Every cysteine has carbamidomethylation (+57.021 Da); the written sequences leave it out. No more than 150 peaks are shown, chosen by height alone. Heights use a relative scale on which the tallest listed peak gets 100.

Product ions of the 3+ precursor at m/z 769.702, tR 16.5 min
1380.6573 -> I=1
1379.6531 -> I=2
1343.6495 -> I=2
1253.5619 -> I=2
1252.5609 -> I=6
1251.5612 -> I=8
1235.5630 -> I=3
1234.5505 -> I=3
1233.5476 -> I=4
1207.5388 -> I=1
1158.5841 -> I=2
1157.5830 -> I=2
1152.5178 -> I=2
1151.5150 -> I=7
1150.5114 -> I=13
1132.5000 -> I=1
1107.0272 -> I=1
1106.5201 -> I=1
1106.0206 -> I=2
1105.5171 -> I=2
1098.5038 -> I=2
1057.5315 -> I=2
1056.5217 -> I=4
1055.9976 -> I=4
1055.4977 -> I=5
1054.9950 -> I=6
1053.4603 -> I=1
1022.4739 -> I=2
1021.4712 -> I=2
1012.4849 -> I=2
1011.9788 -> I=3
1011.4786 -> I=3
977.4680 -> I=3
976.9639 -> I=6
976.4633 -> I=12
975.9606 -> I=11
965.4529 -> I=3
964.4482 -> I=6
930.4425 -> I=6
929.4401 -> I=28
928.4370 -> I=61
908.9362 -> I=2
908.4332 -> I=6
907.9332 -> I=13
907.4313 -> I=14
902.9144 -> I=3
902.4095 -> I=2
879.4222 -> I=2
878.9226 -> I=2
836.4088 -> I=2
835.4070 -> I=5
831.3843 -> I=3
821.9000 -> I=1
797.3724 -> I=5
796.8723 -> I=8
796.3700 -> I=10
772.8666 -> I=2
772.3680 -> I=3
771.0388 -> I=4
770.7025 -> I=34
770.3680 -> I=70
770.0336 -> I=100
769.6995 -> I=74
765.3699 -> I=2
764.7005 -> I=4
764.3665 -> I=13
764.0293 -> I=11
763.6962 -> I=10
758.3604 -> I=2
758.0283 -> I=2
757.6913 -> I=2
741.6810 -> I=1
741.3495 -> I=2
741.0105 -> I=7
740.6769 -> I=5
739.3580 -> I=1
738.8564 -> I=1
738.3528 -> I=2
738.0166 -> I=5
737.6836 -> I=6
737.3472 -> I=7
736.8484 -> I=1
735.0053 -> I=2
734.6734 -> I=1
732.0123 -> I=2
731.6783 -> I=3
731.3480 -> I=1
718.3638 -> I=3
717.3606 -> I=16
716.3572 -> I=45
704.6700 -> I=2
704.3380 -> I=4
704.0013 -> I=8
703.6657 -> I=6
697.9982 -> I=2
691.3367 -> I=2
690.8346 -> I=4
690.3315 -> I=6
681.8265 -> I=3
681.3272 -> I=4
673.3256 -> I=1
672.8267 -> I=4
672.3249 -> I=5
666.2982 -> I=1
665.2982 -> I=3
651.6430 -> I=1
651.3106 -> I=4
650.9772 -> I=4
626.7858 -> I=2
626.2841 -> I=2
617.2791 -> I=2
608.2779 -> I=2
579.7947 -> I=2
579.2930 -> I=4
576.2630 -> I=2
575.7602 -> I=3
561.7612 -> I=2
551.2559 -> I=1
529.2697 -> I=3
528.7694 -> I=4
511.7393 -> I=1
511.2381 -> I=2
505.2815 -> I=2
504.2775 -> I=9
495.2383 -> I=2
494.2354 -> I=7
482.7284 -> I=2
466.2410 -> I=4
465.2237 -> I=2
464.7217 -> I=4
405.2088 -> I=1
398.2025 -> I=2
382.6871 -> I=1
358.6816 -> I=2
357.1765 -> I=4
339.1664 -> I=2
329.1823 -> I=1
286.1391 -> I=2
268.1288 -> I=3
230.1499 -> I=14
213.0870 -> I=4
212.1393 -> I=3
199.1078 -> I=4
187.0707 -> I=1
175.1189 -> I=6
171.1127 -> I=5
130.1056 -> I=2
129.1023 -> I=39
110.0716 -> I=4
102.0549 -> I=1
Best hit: PTSAHGNVAEGETKPDPDVTER (confidence 99%)
Modifications: none; Monoisotopic mass: 2306.0775 Da; Share of listed intensity explained: 90%; From protein: Hemopexin (HPX, P02790); Protein's organism: Homo sapiens; Precursor neutral mass: 2306.084 Da
Assignments: 102.0549 [imm E]; 110.0716 [imm H]; 171.1127 [a2+]; 175.1189 [y1+]; 187.0707 [int. EG]; 199.1078 [b2+]; 212.1393 [int. TK-H2O]; 213.0870 [int. PD]; 230.1499 [int. TK]; 268.1288 [b3-H2O+]; 286.1391 [b3+]; 329.1823 [a4+]; 339.1664 [b4-H2O+]; 357.1765 [b4+]; 358.6816 [y6++]; 382.6871 [b8++]; 405.2088 [y3+]; 464.7217 [y8++]; 465.2237 [y8++ M+1]; 466.2410 [a5+]; 482.7284 [b10++]; 494.2354 [b5+]; 495.2383 [b5+ M+1]; 504.2775 [y4+]; 505.2815 [y4+ M+1]; 511.2381 [b11++]; 511.7393 [b11++ M+1]; 528.7694 [y9++]; 529.2697 [y9++ M+1]; 551.2559 [b6+]; 575.7602 [b12++]; 576.2630 [b12++ M+1]; 579.2930 [y10++]; 579.7947 [y10++ M+1]; 617.2791 [b13-H2O++]; 626.2841 [b13++]; 626.7858 [b13++ M+1]; 665.2982 [b7+]; 666.2982 [b7+ M+1]; 672.3249 [y12++]; 672.8267 [y12++ M+1]; 673.3256 [y12++ M+2]; 681.3272 [b14-H2O++]; 681.8265 [b14-H2O++ M+1]; 690.3315 [b14++]; 690.8346 [b14++ M+1]; 691.3367 [b14++ M+2]; 703.6657 [y20+++]; 704.0013 [y20+++ M+1]; 704.3380 [y20+++ M+2]; 704.6700 [y20+++ M+3]; 716.3572 [y6+]; 717.3606 [y6+ M+1]; 718.3638 [y6+ M+2]; 736.8484 [y13++]; 737.3472 [y21+++]; 737.6836 [y21+++ M+1]; 738.0166 [y21+++ M+2]; 738.3528 [y21+++ M+3]; 763.6962 [precursor-H2O+++]; 764.0293 [precursor-H2O+++ M+1]; 764.3665 [precursor-H2O+++ M+2]; 764.7005 [precursor-H2O+++ M+3]; 769.6995 [precursor+++]; 770.0336 [precursor+++ M+1]; 770.3680 [precursor+++ M+2]; 770.7025 [precursor+++ M+3]; 772.3680 [y14++]; 772.8666 [y14++ M+1]; 796.3700 [b16++]; 796.8723 [b16++ M+1]; 797.3724 [b16++ M+2]; 821.9000 [y15++]; 831.3843 [y7+]; 835.4070 [b9+]; 836.4088 [b9+ M+1]; 878.9226 [y16++]; 879.4222 [y16++ M+1]; 902.4095 [b18++]; 902.9144 [b18++ M+1]; 907.4313 [y17++]; 907.9332 [y17++ M+1]; 908.4332 [y17++ M+2]; 908.9362 [y17++ M+3]; 928.4370 [y8+]; 929.4401 [y8+ M+1]; 930.4425 [y8+ M+2]; 964.4482 [b10+]; 965.4529 [b10+ M+1]; 975.9606 [y18++]; 976.4633 [y18++ M+1]; 976.9639 [y18++ M+2]; 977.4680 [y18++ M+3]; 1011.4786 [y19++]; 1011.9788 [y19++ M+1]; 1012.4849 [y19++ M+2]; 1021.4712 [b11+]; 1022.4739 [b11+ M+1]; 1054.9950 [y20++]; 1055.4977 [y20++ M+1]; 1055.9976 [y20++ M+2]; 1056.5217 [y9+]; 1057.5315 [y9+ M+1]; 1105.5171 [y21++]; 1106.0206 [y21++ M+1]; 1106.5201 [y21++ M+2]; 1107.0272 [y21++ M+3]; 1132.5000 [b12-H2O+]; 1150.5114 [b12+]; 1151.5150 [b12+ M+1]; 1152.5178 [b12+ M+2]; 1157.5830 [y10+]; 1158.5841 [y10+ M+1]; 1233.5476 [b13-H2O+]; 1234.5505 [b13-H2O+ M+1]; 1235.5630 [b13-H2O+ M+2]; 1251.5612 [b13+]; 1252.5609 [b13+ M+1]; 1253.5619 [b13+ M+2]; 1343.6495 [y12+]; 1379.6531 [b14+]; 1380.6573 [b14+ M+1]

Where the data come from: The sample originates from Homo sapiens. Recorded for this sample: material: blood plasma. The fragments were produced by HCD.